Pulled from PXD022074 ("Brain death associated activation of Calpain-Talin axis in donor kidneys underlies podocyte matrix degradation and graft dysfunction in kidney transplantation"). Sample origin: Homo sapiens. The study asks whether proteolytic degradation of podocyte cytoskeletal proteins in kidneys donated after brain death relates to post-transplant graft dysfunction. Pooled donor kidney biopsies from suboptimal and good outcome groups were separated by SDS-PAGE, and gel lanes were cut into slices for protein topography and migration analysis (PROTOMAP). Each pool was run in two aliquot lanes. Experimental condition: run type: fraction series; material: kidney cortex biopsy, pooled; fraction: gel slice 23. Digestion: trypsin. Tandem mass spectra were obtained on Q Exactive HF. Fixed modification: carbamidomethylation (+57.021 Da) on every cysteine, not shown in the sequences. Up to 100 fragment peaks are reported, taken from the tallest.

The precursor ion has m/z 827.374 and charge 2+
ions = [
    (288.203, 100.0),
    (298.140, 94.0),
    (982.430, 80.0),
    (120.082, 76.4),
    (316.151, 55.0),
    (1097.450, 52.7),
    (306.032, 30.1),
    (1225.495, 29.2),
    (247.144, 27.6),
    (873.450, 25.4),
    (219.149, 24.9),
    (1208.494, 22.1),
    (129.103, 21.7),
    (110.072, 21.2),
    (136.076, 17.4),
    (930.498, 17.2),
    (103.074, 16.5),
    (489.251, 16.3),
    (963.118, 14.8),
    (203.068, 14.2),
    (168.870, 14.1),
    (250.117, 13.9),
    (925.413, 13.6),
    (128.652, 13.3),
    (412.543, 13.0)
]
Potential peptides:
1. DSLLQDGEFS(+27.99)MDLR, probability 80%
Ions assigned:
- imm. F, 120.082
- b2, 203.068
- y2, 288.203
- b3-H2O, 298.140
- b3, 316.151
- y7, 925.413
- y8, 982.430
- y9, 1097.450
- y10-NH3, 1208.494
- y10, 1225.495